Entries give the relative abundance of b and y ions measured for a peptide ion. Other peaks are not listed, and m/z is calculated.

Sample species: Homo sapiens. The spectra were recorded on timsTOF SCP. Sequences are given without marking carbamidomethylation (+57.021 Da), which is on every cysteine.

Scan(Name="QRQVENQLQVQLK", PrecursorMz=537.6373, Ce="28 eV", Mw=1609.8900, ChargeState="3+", mz=[260.197,321.172,378.193,388.255,413.226,442.223,487.324,498.765,512.294,550.309,562.794,599.843,612.328,615.382,641.337,728.466,755.379,856.525,883.438,1223.649], intensity=[14,39,53,46,35,52,100,53,28,46,25,10,35,66,61,23,32,19,47,8], ion=["y2+","b5++","b6++","y3+","b3+","b7++","y4+","b8++","b4+","y9++","b9++","y10++","b10++","y5+","b5+","y6+","b6+","y7+","b7+","b10+"])

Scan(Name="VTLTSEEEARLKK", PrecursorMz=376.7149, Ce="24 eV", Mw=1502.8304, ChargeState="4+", mz=[201.123,308.219,314.207,372.740,415.255,437.261,544.393,545.299,595.822,615.430,744.473,873.515,1002.558], intensity=[70,50,72,90,45,100,59,65,63,44,58,33,31], ion=["b2+","y5++","b3+","y6++","b4+","y7++","y4+","y9++","y10++","y5+","y6+","y7+","y8+"])

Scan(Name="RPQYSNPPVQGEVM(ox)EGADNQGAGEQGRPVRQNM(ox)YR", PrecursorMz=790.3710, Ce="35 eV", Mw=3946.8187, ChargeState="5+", mz=[382.220,422.209,442.214,470.735,520.270,545.283,584.299,632.315,677.331,726.865,746.358,843.411,864.904], intensity=[35,87,59,70,54,100,85,84,84,49,68,70,73], ion=["b3+","b7++","y6++","b8++","b9++","b4+","b10++","b5+","b12++","b13++","b6+","b7+","b15++"])